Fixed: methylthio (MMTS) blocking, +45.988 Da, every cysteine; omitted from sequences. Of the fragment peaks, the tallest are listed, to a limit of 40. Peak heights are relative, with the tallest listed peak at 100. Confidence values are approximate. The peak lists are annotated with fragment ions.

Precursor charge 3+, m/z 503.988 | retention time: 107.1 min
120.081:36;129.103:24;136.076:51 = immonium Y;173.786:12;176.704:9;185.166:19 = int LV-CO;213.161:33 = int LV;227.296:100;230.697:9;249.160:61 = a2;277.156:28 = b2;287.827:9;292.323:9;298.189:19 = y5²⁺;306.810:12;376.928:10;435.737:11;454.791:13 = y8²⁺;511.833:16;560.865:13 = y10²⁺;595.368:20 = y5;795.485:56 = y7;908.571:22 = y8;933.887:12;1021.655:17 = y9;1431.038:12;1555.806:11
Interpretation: LYLVLISLHGLIR
ID confidence: 50%
Could also be: LYIVLISLHGLIR, probability 50%
Precursor neutral mass: 1508.942 Da

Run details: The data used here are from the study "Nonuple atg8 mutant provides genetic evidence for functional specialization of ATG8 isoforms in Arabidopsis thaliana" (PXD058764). The sample under study is from Arabidopsis thaliana. The sample: strain: Col-0; material: seedlings, 7-day-old; extract: streptavidin pull-down of biotinylated proteins, on-bead trypsin digest. The proteins had been digested by trypsin. Mass spectrometer: Orbitrap Exploris 480. Fragmentation method: HCD.